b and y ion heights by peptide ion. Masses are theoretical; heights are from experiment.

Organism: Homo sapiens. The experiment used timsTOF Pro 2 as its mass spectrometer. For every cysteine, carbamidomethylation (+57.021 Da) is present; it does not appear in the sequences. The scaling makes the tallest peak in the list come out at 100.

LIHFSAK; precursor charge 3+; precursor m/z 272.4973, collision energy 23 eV
[
mass=218.150, height=80.9 = y2
mass=305.182, height=44.3 = y3
mass=364.234, height=77.9 = b3
mass=452.250, height=100.0 = y4
mass=589.309, height=52.7 = y5
]

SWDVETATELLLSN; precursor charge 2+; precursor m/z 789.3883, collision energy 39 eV
[
mass=220.093, height=75.2 = y2
mass=389.146, height=100.0 = b3
mass=446.261, height=38.8 = y4
mass=559.345, height=67.8 = y5
mass=617.257, height=61.1 = b5
mass=688.388, height=55.4 = y6
mass=718.304, height=39.7 = b6
mass=789.341, height=36.4 = b7
mass=789.435, height=7.4 = y7
mass=860.472, height=40.5 = y8
mass=890.389, height=47.9 = b8
mass=1019.432, height=43.8 = b9
mass=1132.516, height=38.8 = b10
mass=1245.600, height=44.6 = b11
mass=1304.658, height=33.1 = y12
]

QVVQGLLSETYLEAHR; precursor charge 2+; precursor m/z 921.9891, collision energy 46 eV
[
mass=228.134, height=75.4 = b2
mass=312.178, height=42.3 = y2
mass=327.203, height=90.8 = b3
mass=383.215, height=67.5 = y3
mass=455.261, height=100.0 = b4
mass=512.258, height=28.2 = y4
mass=512.283, height=22.1 = b5
mass=625.342, height=28.8 = y5
mass=625.367, height=68.1 = b6
mass=738.451, height=23.9 = b7
mass=788.405, height=47.2 = y6
mass=825.483, height=44.8 = b8
mass=889.453, height=23.9 = y7
mass=1018.495, height=15.3 = y8
mass=1105.527, height=58.3 = y9
mass=1218.611, height=12.3 = y10
mass=1218.636, height=5.5 = b11
mass=1331.695, height=27.6 = y11
mass=1388.717, height=38.6 = y12
mass=1516.775, height=35.0 = y13
]

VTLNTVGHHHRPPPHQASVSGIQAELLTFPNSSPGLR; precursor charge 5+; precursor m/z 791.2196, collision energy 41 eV
[
mass=414.222, height=21.6 = y8++
mass=442.277, height=19.2 = y4
mass=487.756, height=21.2 = y9++
mass=529.298, height=5.8 = b5
mass=529.309, height=12.5 = y5
mass=616.341, height=35.3 = y6
mass=626.837, height=13.1 = b11++
mass=730.384, height=19.6 = y7
mass=822.447, height=13.3 = b8
mass=827.437, height=100.0 = y8
mass=840.945, height=13.1 = b15++
mass=940.493, height=4.6 = b17++
mass=974.505, height=9.7 = y9
mass=993.536, height=23.8 = y19++
mass=1033.543, height=17.7 = b19++
mass=1075.553, height=14.5 = y10
mass=1096.565, height=17.3 = b10
mass=1105.570, height=13.7 = b21++
mass=1136.600, height=1.8 = y22++
mass=1162.112, height=13.9 = b22++
mass=1188.637, height=22.4 = y11
mass=1205.130, height=1.8 = y23++
mass=1226.141, height=21.8 = b23++
mass=1252.666, height=9.1 = b11
mass=1261.660, height=18.3 = b24++
mass=1301.721, height=13.1 = y12
mass=1326.181, height=15.9 = b25++
]

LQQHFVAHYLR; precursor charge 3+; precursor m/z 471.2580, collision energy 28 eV
[
mass=288.203, height=6.4 = y2
mass=370.208, height=32.9 = b3
mass=451.266, height=34.3 = y3
mass=507.267, height=55.7 = b4
mass=521.783, height=58.6 = y8++
mass=585.812, height=79.3 = y9++
mass=588.325, height=58.6 = y4
mass=654.336, height=42.1 = b5
mass=659.362, height=69.3 = y5
mass=753.404, height=100.0 = b6
mass=758.431, height=55.7 = y6
mass=824.441, height=43.6 = b7
mass=905.499, height=15.0 = y7
mass=1042.558, height=33.6 = y8
]

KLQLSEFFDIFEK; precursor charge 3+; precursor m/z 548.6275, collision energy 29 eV
[
mass=483.329, height=54.5 = b4
mass=536.308, height=35.6 = y4
mass=651.335, height=100.0 = y5
mass=699.404, height=42.4 = b6
mass=798.403, height=39.4 = y6
mass=846.472, height=15.9 = b7
mass=1161.546, height=42.4 = y9
]

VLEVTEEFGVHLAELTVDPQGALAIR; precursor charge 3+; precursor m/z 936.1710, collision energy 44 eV
[
mass=288.203, height=59.0 = y2
mass=342.202, height=79.5 = b3
mass=359.240, height=38.5 = y3
mass=413.251, height=60.9 = y8++
mass=441.271, height=50.6 = b4
mass=470.764, height=100.0 = y9++
mass=472.324, height=65.4 = y4
mass=542.318, height=41.0 = b5
mass=543.361, height=36.5 = y5
mass=600.383, height=59.6 = y6
mass=671.361, height=53.2 = b6
mass=677.356, height=6.4 = b12++
mass=727.404, height=37.8 = y14++
mass=728.441, height=42.3 = y7
mass=777.396, height=70.5 = b14++
mass=800.404, height=28.2 = b7
mass=825.494, height=60.3 = y8
mass=852.476, height=46.1 = y16++
mass=884.462, height=63.5 = b16++
mass=940.521, height=12.2 = y9
mass=947.472, height=21.8 = b8
mass=991.509, height=80.1 = b18++
mass=1004.055, height=46.1 = y19++
mass=1004.494, height=46.1 = b9
mass=1039.589, height=64.7 = y10
mass=1068.576, height=39.7 = y20++
mass=1103.562, height=35.3 = b10
mass=1133.097, height=47.4 = y21++
mass=1140.637, height=69.2 = y11
mass=1168.094, height=47.4 = b22++
mass=1183.621, height=36.5 = y22++
mass=1224.636, height=39.1 = b23++
mass=1233.155, height=32.1 = y23++
mass=1240.621, height=54.5 = b11
mass=1253.721, height=43.6 = y12
mass=1260.155, height=54.5 = b24++
mass=1297.677, height=65.4 = y24++
mass=1354.219, height=57.0 = y25++
mass=1382.764, height=17.3 = y13
mass=1424.742, height=5.8 = b13
mass=1666.869, height=37.2 = b15
]

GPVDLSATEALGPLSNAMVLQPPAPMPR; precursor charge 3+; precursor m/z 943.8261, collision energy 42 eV
[
mass=369.177, height=6.4 = b4
mass=500.265, height=54.3 = y4
mass=640.330, height=38.6 = b7
mass=668.355, height=56.4 = y6
mass=765.408, height=100.0 = y7
mass=893.466, height=37.1 = y8
mass=1006.550, height=30.0 = y9
mass=1054.542, height=77.9 = b11
mass=1111.563, height=17.1 = b12
mass=1236.659, height=18.6 = y11
mass=1307.696, height=25.7 = y12
]

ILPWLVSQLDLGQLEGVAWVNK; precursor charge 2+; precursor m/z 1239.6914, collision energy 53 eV
[
mass=360.224, height=71.2 = y3
mass=546.303, height=89.6 = y4
mass=617.341, height=66.4 = y5
mass=623.392, height=53.6 = b5
mass=716.409, height=64.8 = y6
mass=722.460, height=67.2 = b6
mass=773.430, height=100.0 = y7
mass=809.492, height=31.2 = b7
mass=902.473, height=56.8 = y8
mass=937.551, height=36.0 = b8
mass=1050.635, height=59.2 = b9
mass=1165.662, height=48.8 = b10
mass=1200.637, height=38.4 = y11
mass=1428.748, height=19.2 = y13
mass=1541.832, height=24.0 = y14
]

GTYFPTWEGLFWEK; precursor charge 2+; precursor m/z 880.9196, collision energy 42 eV
[
mass=322.140, height=47.2 = b3
mass=462.235, height=29.2 = y3
mass=469.208, height=59.8 = b4
mass=566.261, height=22.0 = b5
mass=609.303, height=23.6 = y4
mass=667.309, height=38.1 = b6
mass=722.387, height=17.9 = y5
mass=779.409, height=44.3 = y6
mass=853.388, height=12.3 = b7
mass=908.451, height=42.8 = y7
mass=982.430, height=20.1 = b8
mass=1039.452, height=31.4 = b9
mass=1094.531, height=33.6 = y8
mass=1152.536, height=28.6 = b10
mass=1195.578, height=28.9 = y9
mass=1292.631, height=100.0 = y10
mass=1439.699, height=46.2 = y11
]

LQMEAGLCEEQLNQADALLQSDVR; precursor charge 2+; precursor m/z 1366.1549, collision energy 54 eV
[
mass=373.190, height=51.7 = b3
mass=389.214, height=41.7 = y3
mass=476.246, height=45.7 = y4
mass=573.270, height=52.3 = b5
mass=604.305, height=100.0 = y5
mass=717.389, height=98.0 = y6
mass=743.376, height=64.3 = b7
mass=830.473, height=39.1 = y7
mass=901.510, height=83.4 = y8
mass=903.406, height=49.0 = b8
mass=1016.537, height=45.0 = y9
mass=1032.449, height=35.8 = b9
mass=1087.574, height=17.9 = y10
mass=1215.633, height=53.7 = y11
mass=1289.550, height=22.5 = b11
mass=1329.676, height=44.4 = y12
mass=1402.634, height=27.8 = b12
mass=1570.818, height=33.1 = y14
]

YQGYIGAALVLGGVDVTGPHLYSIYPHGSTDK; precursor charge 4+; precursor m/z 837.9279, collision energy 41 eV
[
mass=292.129, height=34.6 = b2
mass=349.151, height=55.9 = b3
mass=371.180, height=69.3 = y7++
mass=450.219, height=39.7 = y4
mass=507.241, height=44.1 = y5
mass=512.214, height=44.7 = b4
mass=625.298, height=39.1 = b5
mass=644.300, height=39.7 = y6
mass=741.353, height=86.0 = y7
mass=753.357, height=46.4 = b7
mass=759.373, height=32.4 = y13++
mass=824.394, height=45.2 = b8
mass=836.410, height=46.9 = y15++
mass=886.934, height=43.6 = y16++
mass=904.416, height=30.2 = y8
mass=936.468, height=37.4 = y17++
mass=937.478, height=75.4 = b9
mass=993.981, height=83.8 = y18++
mass=1036.546, height=50.3 = b10
mass=1043.516, height=36.3 = y19++
mass=1072.026, height=20.7 = y20++
mass=1100.537, height=97.8 = y21++
mass=1104.532, height=43.0 = y10
mass=1157.079, height=100.0 = y22++
mass=1206.613, height=38.5 = y23++
mass=1263.673, height=39.7 = b13
mass=1267.595, height=21.2 = y11
mass=1362.703, height=10.6 = y27++
mass=1380.679, height=23.5 = y12
]